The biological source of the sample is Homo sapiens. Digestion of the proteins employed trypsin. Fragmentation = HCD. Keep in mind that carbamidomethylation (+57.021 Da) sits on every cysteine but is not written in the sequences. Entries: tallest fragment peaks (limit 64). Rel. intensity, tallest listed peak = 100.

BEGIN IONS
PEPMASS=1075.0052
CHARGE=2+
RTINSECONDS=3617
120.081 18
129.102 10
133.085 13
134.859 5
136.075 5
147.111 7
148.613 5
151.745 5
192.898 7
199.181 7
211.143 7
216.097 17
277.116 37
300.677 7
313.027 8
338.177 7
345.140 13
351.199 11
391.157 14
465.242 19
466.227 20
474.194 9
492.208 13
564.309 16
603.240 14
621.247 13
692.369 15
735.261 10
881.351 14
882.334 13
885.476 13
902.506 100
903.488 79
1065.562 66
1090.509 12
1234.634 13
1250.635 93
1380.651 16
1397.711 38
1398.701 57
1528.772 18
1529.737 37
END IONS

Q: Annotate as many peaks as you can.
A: [(147.111, "y1"), (351.199, "y3"), (465.242, "y4"), (564.309, "y5"), (692.369, "y6"), (902.506, "y8"), (1065.562, "y9"), (1250.635, "y11"), (1397.711, "y12"), (277.116, "b2"), (391.157, "b3"), (492.208, "b4"), (621.247, "b5"), (129.102, "y1-H2O"), (885.476, "y8-NH3"), (474.194, "b4-H2O"), (603.240, "b5-H2O"), (735.261, "b6-NH3"), (881.351, "b7-H2O"), (882.334, "b7-NH3"), (211.143, "internal-PL"), (216.097, "internal-NT"), (345.140, "internal-ENT"), (120.081, "immonium F"), (136.075, "immonium Y")]

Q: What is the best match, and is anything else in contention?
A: FENTEMFGQYPLQVNGFK
Confidence: 0.99

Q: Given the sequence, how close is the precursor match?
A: Calculation gives m/z 1075.0066, hence an error of -1.3 ppm.

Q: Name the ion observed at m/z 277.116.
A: At m/z 277.116 the ion is b2, which denotes the first 2 residues (FE), charge 1+.

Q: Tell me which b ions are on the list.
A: b2, b3, b4 and b5.